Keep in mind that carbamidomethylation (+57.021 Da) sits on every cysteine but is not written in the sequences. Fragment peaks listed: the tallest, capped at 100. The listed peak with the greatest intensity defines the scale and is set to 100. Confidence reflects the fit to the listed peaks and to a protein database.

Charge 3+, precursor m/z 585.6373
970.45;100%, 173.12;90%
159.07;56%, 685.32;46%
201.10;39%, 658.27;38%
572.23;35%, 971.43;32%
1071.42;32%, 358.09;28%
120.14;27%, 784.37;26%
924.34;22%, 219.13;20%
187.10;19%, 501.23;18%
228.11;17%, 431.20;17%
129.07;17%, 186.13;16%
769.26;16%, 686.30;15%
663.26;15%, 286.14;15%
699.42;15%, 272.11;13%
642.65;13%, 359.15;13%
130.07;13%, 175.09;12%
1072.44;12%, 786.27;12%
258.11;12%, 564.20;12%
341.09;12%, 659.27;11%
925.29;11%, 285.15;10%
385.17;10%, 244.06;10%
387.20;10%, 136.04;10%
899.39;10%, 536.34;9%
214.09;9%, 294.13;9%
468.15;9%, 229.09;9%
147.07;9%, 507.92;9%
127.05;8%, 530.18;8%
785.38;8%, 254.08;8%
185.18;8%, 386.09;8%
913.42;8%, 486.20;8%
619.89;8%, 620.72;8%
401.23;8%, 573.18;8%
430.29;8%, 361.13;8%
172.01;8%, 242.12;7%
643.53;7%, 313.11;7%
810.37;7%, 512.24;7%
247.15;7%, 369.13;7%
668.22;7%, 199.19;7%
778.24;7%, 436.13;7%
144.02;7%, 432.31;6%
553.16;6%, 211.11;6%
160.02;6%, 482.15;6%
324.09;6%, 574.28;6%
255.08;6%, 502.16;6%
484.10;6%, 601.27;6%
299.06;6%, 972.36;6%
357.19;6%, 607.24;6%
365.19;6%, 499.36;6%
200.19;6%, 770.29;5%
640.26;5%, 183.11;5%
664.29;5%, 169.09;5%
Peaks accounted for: 159.07 = imm. W, 658.27 = y(6), 1071.42 = y(10), 358.09 = b(3), 120.14 = imm. F, 431.20 = y(3), 129.07 = y(1)-18, 769.26 = y(7)-17, 663.26 = b(13)(2+), 699.42 = y(13)(2+), 642.65 = y(12)(2+), 1072.44 = y(10) iso1, 786.27 = y(7), 341.09 = b(3)-17, 659.27 = y(6) iso1, 899.39 = y(8), 536.34 = y(10)(2+), 294.13 = y(2), 147.07 = y(1), 507.92 = y(9)(2+), 530.18 = y(4), 172.01 = b(2), 512.24 = y(4)-18, 144.02 = a(2), 432.31 = y(3) iso1, 601.27 = y(5), 770.29 = y(7)-17 iso1, 640.26 = y(6)-18
Proposed peptide: NGWINVGDLQGAVHFK [confident]
PTMs: none
Calculated monoisotopic mass: 1753.8900 Da
Error: +0.0 ppm
Bond coverage: 13 of 15

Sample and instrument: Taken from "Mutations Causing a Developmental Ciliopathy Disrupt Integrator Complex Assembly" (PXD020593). Organisms in this study: Drosophila melanogaster and Homo sapiens. The study identifies INTS13 germline variants in families with an oral-facial-digital ciliopathy and tests how they affect Integrator complex assembly. These runs are affinity pull-downs from nuclear extracts of S2 cells expressing tagged wild-type INTS13, the two patient-derived INTS13 variants, or INTS15, compared with control pull-downs, to identify co-purifying Integrator subunits. Conditions of this sample: strain: S2. Proteins were cut into peptides with trypsin. Instrument of acquisition: Orbitrap Fusion. Fragment masses are of low resolution, good to about 0.5 m/z.